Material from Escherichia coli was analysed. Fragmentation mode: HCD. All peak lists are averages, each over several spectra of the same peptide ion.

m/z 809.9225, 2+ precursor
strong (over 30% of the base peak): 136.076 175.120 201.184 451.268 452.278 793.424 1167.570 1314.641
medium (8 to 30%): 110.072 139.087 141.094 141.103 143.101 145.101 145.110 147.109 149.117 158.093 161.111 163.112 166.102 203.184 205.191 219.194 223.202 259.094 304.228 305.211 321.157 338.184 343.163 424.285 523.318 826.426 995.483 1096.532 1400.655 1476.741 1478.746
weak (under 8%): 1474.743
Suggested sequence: (itraq8)-FATSDLNDLYR 0.99
PTMs: an iTRAQ 8-plex tag on the N-terminus; Theoretical neutral mass: 1617.8305 Da; Protein match: DNA-directed RNA polymerase subunit beta' (rpoC, P0A8T7); Residues the ladder does not order: S4-D5, L6-D8
Fragment assignments: 175.120: y1, 338.184: y2, 451.268: y3, 793.424: y6, 995.483: y8, 1096.532: y9, 1167.570: y10, 452.278: b1, 523.318: b2, 826.426: b5, 158.093: y1-NH3, 321.157: y2-NH3, 424.285: a1, 343.163: int(DLN), 136.076: imm(Y), 305.211: intact tag